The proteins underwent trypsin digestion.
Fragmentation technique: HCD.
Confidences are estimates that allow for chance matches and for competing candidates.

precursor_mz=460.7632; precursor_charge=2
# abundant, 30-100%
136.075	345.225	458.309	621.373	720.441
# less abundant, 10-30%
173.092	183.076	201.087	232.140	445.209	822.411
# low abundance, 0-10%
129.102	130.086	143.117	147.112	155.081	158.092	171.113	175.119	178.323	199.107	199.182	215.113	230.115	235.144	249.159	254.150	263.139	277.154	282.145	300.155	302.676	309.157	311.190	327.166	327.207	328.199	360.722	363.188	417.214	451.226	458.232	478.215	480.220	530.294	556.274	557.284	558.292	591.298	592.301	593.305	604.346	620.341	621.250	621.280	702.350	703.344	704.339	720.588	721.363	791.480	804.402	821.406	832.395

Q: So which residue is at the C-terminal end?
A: Arginine, i.e. R.

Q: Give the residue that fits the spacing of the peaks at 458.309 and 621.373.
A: For a gap of 163.064, the match is tyrosine (Y), with residue mass 163.063.

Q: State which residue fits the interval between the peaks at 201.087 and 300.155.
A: They sit 99.068 apart, and that matches valine (V) (residue mass 99.068).

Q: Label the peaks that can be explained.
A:
175.119	y1
232.140	y2
345.225	y3
458.309	y4
621.373	y5
311.190	y5++
720.441	y6
360.722	y6++
791.480	y7
201.087	b2
300.155	b3
158.092	y1-NH3
215.113	y2-NH3
328.199	y3-NH3
604.346	y5-NH3
302.676	y5-NH3++
183.076	b2-H2O
282.145	b3-H2O
445.209	b4-H2O
558.292	b5-H2O
173.092	a2
143.117	AV-CO internal
171.113	AV internal
235.144	VY-CO internal
249.159	YL-CO internal
263.139	VY internal
277.154	YL internal
136.075	imm(Y)

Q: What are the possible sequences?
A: EAVYLLGR
Conf.: firm, 99%

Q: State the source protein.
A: RHTO0S08e03598g1_1 (RHTO0S_08e03598g, A0A061B146, Rhodotorula toruloides), residues 358 to 365 (other genes whose proteins hold it: 1).

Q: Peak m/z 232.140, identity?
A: It is y2 at m/z 232.140: the last 2 residues (GR), charge 1+.